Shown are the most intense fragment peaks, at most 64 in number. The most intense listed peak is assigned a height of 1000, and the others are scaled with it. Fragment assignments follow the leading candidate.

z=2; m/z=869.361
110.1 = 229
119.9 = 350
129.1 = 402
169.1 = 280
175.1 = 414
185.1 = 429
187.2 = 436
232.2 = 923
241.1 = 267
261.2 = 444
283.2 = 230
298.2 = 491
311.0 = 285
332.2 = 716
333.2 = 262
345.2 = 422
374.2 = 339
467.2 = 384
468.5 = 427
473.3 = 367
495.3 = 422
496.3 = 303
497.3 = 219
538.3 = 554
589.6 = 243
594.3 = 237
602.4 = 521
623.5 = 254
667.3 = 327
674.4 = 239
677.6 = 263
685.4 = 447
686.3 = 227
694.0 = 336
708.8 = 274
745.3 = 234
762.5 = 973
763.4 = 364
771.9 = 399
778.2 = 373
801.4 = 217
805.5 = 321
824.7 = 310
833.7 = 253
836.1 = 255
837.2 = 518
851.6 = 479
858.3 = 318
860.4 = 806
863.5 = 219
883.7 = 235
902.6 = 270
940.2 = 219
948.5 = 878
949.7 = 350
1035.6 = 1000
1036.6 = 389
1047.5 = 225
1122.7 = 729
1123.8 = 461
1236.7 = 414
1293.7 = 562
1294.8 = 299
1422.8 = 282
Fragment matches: y8 at 1035.6, y6 at 762.5, y2 at 232.2, y7 at 948.5, parent-H2O²⁺ at 860.4, y9 at 1122.7, y11 at 1293.7, y5 at 602.4, b3-H2O at 298.2, y9 isotope at 1123.8, b2 at 187.2, y3 at 345.2, y1 at 175.1, y10 at 1236.7, y8 isotope at 1036.6, y4 at 473.3, y6 isotope at 763.4, y7 isotope at 949.7, y11 isotope at 1294.8, y12 at 1422.8, b2-H2O at 169.1
Putative peptide: EGEEGNSSWC(+57.02)EQLGR
Confidence: very high
Mods: carbamidomethylation on C10 | Theoretical neutral mass: 1736.7060 Da | Intensity explained: 45% | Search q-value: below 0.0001 | Protein: Uncharacterized protein (TGME49_200330, A0A125YJ55) | Neutral mass: 1736.707 Da | Residues whose order the peaks leave open: E1-G2

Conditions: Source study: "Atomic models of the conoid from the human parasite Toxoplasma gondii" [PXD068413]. This one is from Toxoplasma gondii. Cleaved with trypsin. The data come from Orbitrap Eclipse. The fragment scans are low resolution (about ±0.5 m/z).